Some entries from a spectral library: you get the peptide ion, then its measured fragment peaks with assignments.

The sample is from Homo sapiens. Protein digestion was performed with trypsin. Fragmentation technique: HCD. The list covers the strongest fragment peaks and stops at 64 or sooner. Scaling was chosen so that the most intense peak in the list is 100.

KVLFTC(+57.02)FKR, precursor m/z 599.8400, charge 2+
101.071;2
101.108;7 a(1)
110.072;11
115.087;2
119.393;2
120.081;9 F immonium
123.900;2
125.071;2
129.103;100
130.086;2
130.575;1
136.076;11
143.062;2
147.113;3
151.057;1
155.081;2
157.109;2 y(1)-H2O
159.092;2
174.853;2
175.119;22 y(1)
181.108;2
183.150;11
185.165;2 internal-VL-CO
197.128;2
197.165;8
200.103;2
210.160;3 b(2)-H2O
211.144;3 b(2)-NH3
213.160;2 internal-VL
214.156;3
224.139;2
224.266;2
228.171;9 b(2)
231.150;2
233.165;3
240.135;2
244.165;2
313.260;2 a(3)
323.244;2 b(3)-H2O
341.255;3 b(3)
413.166;2
477.254;2 y(7)-H2O++
482.762;2
486.260;13 y(7)++
535.795;8 y(8)++
590.798;2
590.842;12 prec-H2O++
591.338;18
610.313;7 y(4)
629.612;3
648.858;2
711.363;22 y(5)
752.378;2
772.405;2
793.929;2
811.458;2
858.430;36 y(6)
957.541;4
971.514;55 y(7)
1070.585;18 y(8)
1080.564;2
Est. probability: 99%

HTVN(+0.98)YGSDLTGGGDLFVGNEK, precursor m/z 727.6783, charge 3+
101.072;24
110.072;36 H immonium
120.081;83 F immonium
129.102;30 y(1)-H2O
130.086;15 y(1)-NH3
136.076;66 Y immonium
147.113;36 y(1)
155.082;21
159.077;17 internal-TG
159.092;27
169.134;17
175.120;18
177.103;42
183.150;23
184.108;15
201.124;22 internal-TV
212.104;35
217.137;17
234.145;18
239.114;29 b(2)
258.109;19
276.131;25
287.100;22 internal-GGGD
311.135;15
337.152;16 b(6)++
390.199;18 y(3)
447.221;84 y(4)
499.767;21
535.288;21
536.242;20 b(10)-H2O++
545.248;20 b(10)++
546.290;58 y(5)
616.273;24 b(5)
673.451;17
693.358;61 y(6)
701.012;31
710.320;18
801.493;17
802.499;26
806.450;26 y(7)
823.425;24
870.470;18
874.375;23
875.355;100 b(8)
934.448;15
951.484;18
964.563;19
965.568;20
966.582;21
967.927;19
968.414;15
968.935;22
970.423;14 b(9)-H2O
978.489;22 y(9)
979.490;22 y(9) M+1
988.437;28 b(9)
1035.517;29 y(10)
1036.499;15
1051.012;17
1069.564;17
1092.534;76 y(11)
1094.587;23
1114.551;18
1193.579;30 y(12)
Est. probability: 99%

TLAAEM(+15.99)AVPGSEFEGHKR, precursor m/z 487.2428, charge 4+
101.072;19
102.056;22 E immonium
110.072;55 H immonium
120.081;34 F immonium
127.087;14 internal-PG-CO
129.102;42
130.086;14
136.076;42
143.082;9 internal-AA
143.118;20
147.113;20
155.082;29 internal-PG
171.149;29
173.129;11
175.119;73 y(1)
185.166;11
187.144;100 a(2)
197.129;11 b(2)-H2O
199.144;36
201.087;9 internal-AE
201.124;16
215.139;39 b(2)
242.114;16 internal-PGS
244.166;16
259.075;9 internal-EM(+15.99)-H2O
277.085;15 internal-EM(+15.99)
286.176;9 b(3)
303.214;13 y(2)
317.149;22
330.113;13 internal-AEM(+15.99)-H2O
348.122;13 internal-AEM(+15.99)
370.166;15
371.155;13 internal-PGSE
377.713;11
381.856;10 y(10)+++
396.168;20
417.247;19
419.158;21 internal-AAEM(+15.99)
462.231;21
468.245;9 b(5)-H2O
495.244;11 y(8)++
497.295;47 y(4)
523.753;27 y(9)++
530.332;17
543.206;10
560.230;10
561.303;31
563.276;13 y(10)-H2O++
572.282;91 y(10)++
615.278;12 b(6)-H2O
617.364;48
625.293;23
626.338;33 y(5)
633.291;13 b(6)
671.255;12
674.388;20
686.321;11 b(7)-H2O
704.324;9 b(7)
737.431;35
754.423;21
773.415;54
902.446;11 y(7)
989.479;22 y(8)
1046.503;46 y(9)
Est. probability: 99%

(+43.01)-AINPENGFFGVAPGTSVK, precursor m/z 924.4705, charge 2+
110.072;7
115.051;3 b(1)
120.081;15 F immonium
129.102;11 y(1)-H2O
130.086;6 y(1)-NH3
136.076;9
147.113;12 y(1)
156.077;7
157.133;8
169.098;3 internal-AP
175.119;8
183.113;3
185.129;8
199.108;9 internal-PE-CO
200.139;11 a(2)
201.124;3
212.103;7 internal-NP
221.628;11
227.102;14 internal-PE
228.134;48 b(2)
235.118;7
242.151;9
246.181;3 y(2)
253.130;16
256.129;6 internal-PGT
284.124;3
285.119;8
299.171;10
303.131;10
313.150;3
319.141;3 internal-NGF
325.150;6 b(3)-NH3
333.213;8 y(3)
341.145;23 internal-NPE
342.179;6 b(3)
398.168;9 internal-PENG
416.214;3
424.218;4
442.229;6 internal-PGTSV
500.211;3
517.245;11
520.248;3
528.211;6
545.239;6 internal-PENGF
570.323;7 y(6)-H2O
588.335;100 y(6)
641.361;3 y(7)-H2O
659.374;47 y(7)
675.280;3
739.336;3 b(7)
744.873;6 y(15)-H2O++
745.368;10 y(15)-NH3++
753.881;19 y(15)++
758.435;3 y(8)
774.414;7
815.461;27 y(9)
919.434;7
962.530;31 y(10)
1109.603;4 y(11)
1110.583;3
1166.629;15 y(12)
1280.661;15 y(13)
1489.721;3 y(15)-NH3
1506.746;20 y(15)
Est. probability: 99%